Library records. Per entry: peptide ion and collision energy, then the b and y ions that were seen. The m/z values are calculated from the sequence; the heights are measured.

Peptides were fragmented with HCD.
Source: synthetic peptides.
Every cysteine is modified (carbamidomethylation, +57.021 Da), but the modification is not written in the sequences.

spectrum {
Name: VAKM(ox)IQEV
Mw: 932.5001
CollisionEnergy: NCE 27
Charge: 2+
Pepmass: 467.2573
m/z        Int.       assignment
================================
118.086    64.1       y1
171.113    71.9       b2
247.129    37.5       y2
299.208    17.2       b3
344.197    34.4       b6++
375.187    18.8       y3
408.718    96.9       b7++
417.723    7.8        y7++
446.243    17.2       b4
559.327    57.8       b5
635.307    6.2        y5
687.386    89.1       b6
763.402    92.2       y6
816.428    76.6       b7
834.439    100.0      y7
}

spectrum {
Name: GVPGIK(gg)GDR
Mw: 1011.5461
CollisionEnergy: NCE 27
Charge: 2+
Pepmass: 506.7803
m/z        Int.       assignment
================================
157.097    2.0        b2
428.735    100.0      y7++
589.305    2.0        y4
759.411    2.0        y6
856.464    9.0        y7
}

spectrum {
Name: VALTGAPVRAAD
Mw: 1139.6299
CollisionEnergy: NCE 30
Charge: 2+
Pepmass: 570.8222
m/z        Int.       assignment
================================
134.045    4.0        y1
171.113    56.0       b2
205.082    3.0        y2
284.197    24.0       b3
314.674    9.0        y6++
350.193    1.0        y7++
378.704    1.0        y8++
385.245    11.0       b4
429.227    4.0        y9++
432.220    3.0        y4
442.266    4.0        b5
485.769    4.0        y10++
513.303    8.0        b6
531.289    1.0        y5
628.341    100.0      y6
699.378    21.0       y7
756.400    96.0       y8
857.448    90.0       y9
970.532    23.0       y10
1041.569   8.0        y11
}

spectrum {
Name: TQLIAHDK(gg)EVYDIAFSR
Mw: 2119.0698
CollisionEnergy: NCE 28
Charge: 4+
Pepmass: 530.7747
m/z        Int.       assignment
================================
175.119    4.0        y1
205.113    2.0        y3++
230.114    30.0       b2
240.632    5.0        y4++
262.151    14.0       y2
297.174    3.0        y5++
343.198    10.0       b3
409.219    65.0       y3
436.219    2.0        y7++
456.282    2.0        b4
480.257    100.0      y4
509.919    8.0        b12+++
511.275    2.0        b8++
547.614    1.0        b13+++
575.796    5.0        b9++
593.341    20.0       y5
625.330    14.0       b10++
630.995    1.0        y15+++
664.378    2.0        b6
706.862    6.0        b11++
708.367    22.0       y6
764.376    29.0       b12++
779.405    1.0        b7
820.918    2.0        b13++
832.905    2.0        y13++
871.431    5.0        y7
1021.543   4.0        b8
1150.585   2.0        b9
1249.654   1.0        b10
}

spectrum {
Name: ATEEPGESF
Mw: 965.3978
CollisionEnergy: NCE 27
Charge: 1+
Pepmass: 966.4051
m/z        Int.       assignment
================================
173.092    2.0        b2
253.118    1.0        y2
302.135    2.0        b3
431.177    4.0        b4
439.182    1.0        y4
536.235    100.0      y5
585.251    3.0        b6
665.278    4.0        y6
714.294    9.0        b7
801.326    5.0        b8
}

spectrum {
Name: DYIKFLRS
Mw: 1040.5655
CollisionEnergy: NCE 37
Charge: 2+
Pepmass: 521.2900
m/z        Int.       assignment
================================
262.151    4.0        y2
279.098    27.0       b2
325.703    8.0        y5++
375.235    13.0       y3
382.245    3.0        y6++
463.777    2.0        y7++
468.769    2.0        b7++
522.303    66.0       y4
650.398    100.0      y5
667.345    1.0        b5
763.482    37.0       y6
}